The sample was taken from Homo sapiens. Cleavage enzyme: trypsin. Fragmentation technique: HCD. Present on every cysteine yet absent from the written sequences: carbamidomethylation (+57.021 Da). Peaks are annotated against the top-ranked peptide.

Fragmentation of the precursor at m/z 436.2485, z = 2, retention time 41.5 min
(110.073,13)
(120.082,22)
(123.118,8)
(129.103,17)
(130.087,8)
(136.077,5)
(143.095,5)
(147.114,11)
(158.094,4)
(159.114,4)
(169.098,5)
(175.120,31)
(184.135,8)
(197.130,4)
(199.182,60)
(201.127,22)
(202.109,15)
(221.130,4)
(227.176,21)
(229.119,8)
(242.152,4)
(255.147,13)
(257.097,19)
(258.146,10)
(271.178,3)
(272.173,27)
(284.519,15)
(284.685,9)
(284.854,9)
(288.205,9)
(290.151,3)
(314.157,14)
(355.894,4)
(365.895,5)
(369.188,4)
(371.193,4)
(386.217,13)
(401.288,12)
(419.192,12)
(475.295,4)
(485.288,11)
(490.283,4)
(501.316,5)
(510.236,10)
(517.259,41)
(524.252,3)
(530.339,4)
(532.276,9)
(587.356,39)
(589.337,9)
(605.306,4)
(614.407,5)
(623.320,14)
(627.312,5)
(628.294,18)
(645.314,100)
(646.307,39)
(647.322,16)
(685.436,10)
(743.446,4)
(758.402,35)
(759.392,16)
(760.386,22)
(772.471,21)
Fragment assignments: y1 at 175.120, y2 at 272.173, y3 at 386.217, y4 at 517.259, y5 at 645.314, y6 at 758.402, b2 at 227.176, y1-NH3 at 158.094, y2-NH3 at 255.147, y3-NH3 at 369.188, y5-NH3 at 628.294, y6-NH3^2 at 371.193, a2 at 199.182, LQ internal at 242.152
First choice: ILQMNPR (99%)
PTMs: none
Chemical formula: C37H66N12O10S
Calculated mass: 870.4746 Da
Matched intensity: 41%